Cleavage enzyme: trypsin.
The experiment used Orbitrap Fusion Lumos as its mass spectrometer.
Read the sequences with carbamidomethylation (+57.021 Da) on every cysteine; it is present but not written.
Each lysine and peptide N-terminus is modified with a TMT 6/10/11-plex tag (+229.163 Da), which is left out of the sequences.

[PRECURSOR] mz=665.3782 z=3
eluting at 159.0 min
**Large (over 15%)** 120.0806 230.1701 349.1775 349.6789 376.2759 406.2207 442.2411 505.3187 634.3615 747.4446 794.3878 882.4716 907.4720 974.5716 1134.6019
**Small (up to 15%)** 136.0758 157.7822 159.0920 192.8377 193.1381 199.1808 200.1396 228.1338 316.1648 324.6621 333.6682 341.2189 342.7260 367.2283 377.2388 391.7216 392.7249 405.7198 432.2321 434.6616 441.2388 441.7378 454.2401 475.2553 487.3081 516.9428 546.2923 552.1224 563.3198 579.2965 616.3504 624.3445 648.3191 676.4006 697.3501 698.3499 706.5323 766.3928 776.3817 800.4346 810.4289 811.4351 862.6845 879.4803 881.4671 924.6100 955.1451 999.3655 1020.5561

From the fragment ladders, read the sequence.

Neutral mass 1993.113 Da (precursor m/z 665.3782, 3+).

y series read C-terminus first; origin at water plus a proton (19.018):
y1 376.2759: +357.2581 = K(+229.16)
y2 505.3187: +129.0428 = E
y3 634.3615: +129.0428 = E
y4 747.4446: +113.0831 = L/I
y6 974.5716: +227.1270 = maybe A + R, or L/I + N, or Q + V; order not shown
From the final y ion to the whole peptide (MH+): 1019.55 = a gap (residues unknown)

b series, reading in from the N-terminus, initial value a proton (1.007):
b2 432.2321: +431.2248 = maybe A + M, or D + S, after taking off the terminal +229.16; order not shown
b3 579.2965: +147.0644 = F
b5 794.3878: +215.0913 = maybe N + T, or Q + S; order not shown
b6 907.4720: +113.0842 = L/I
b7 1020.5561: +113.0841 = L/I
b8 1134.6019: +114.0458 = N

From b 1134.6019, y 747.4446 and the neutral mass: 113.08 = L/I

So far the sequence reads <gap 431.2248>F<gap 215.0913>LLNLLEEK, with masses in place of the unread parts. Mass does not tell L from I, so L stands for either.

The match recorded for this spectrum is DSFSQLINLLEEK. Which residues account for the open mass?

- [TMT6plex]-DS: calculated 431.222, observed 431.2248
- SQ: calculated 215.091, observed 215.0913
Calculated mass 1993.114 Da; observed 1993.113 Da.

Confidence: 99%
Peak labels: b(5) at 794.3878 | b(6) at 907.4720 | y(3) at 634.3615 | y(4) at 747.4446 | y(2) at 505.3187 | y(1) at 376.2759 | imm(F) at 120.0806 | y(6) at 974.5716 | intact tag at 230.1701 | b(8) at 1134.6019 | b(4)-H2O at 648.3191 | b(7) at 1020.5561 | b(5)-H2O at 776.3817 | b(3) at 579.2965 | a(5) at 766.3928 | internal IN at 228.1338 | b(2) at 432.2321 | a(6) at 879.4803 | internal LIN at 341.2189 | internal IN-CO at 200.1396 | y(3)-H2O at 616.3504 | y(2)-H2O at 487.3081